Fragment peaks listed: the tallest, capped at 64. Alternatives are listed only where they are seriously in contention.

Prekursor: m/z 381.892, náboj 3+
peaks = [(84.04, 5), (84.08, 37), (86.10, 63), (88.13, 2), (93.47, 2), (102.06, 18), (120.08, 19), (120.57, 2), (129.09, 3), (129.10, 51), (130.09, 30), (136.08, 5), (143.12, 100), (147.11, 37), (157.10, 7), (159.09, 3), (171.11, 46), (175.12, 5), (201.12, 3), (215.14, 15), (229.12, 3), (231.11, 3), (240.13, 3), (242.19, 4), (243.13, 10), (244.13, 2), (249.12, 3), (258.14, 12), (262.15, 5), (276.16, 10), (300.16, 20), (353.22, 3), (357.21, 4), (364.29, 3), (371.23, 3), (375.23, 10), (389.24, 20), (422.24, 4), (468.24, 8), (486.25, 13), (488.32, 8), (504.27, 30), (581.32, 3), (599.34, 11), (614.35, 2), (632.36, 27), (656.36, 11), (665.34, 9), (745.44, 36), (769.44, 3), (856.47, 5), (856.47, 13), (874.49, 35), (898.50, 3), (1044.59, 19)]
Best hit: VGLELKDLEK
Match probability: 99%
Mods: none
Molecular formula: C51H90N12O17
Calculated monoisotopic mass: 1142.6547 Da
Matched intensity: 83%
Organism: Verticillium dahliae
Measured neutral mass: 1142.654 Da
Residues whose order the peaks leave open: none
Identified fragments: 84.04 [immonium E-H2O], 84.08 [immonium K-NH3], 86.10 [immonium L/I], 102.06 [immonium E], 129.10 [a2], 130.09 [y1-NH3], 143.12 [int. GL-CO], 147.11 [y1], 157.10 [b2], 171.11 [int. GL], 201.12 [int. DL-CO], 215.14 [int. LE-CO], 229.12 [int. DL], 242.19 [a3], 243.13 [int. LE], 258.14 [y2-H2O], 276.16 [y2], 300.16 [int. GLE], 357.21 [int. LKD], 371.23 [y3-H2O], 389.24 [y3], 486.25 [y4-H2O], 504.27 [y4], 614.35 [y5-H2O], 632.36 [y5], 745.44 [y6], 856.47 [y7-H2O], 874.49 [y7], 1044.59 [y9]

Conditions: This one is from Verticillium dahliae JR2. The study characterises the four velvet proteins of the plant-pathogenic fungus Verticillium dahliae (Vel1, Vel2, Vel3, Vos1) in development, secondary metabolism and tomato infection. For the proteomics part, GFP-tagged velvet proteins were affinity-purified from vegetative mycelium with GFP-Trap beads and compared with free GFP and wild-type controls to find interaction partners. Digestion enzyme: trypsin. The mass spectrometer was Q Exactive HF. Multiply charged fragments may be listed at their singly charged m/z, since the data were charge-deconvoluted.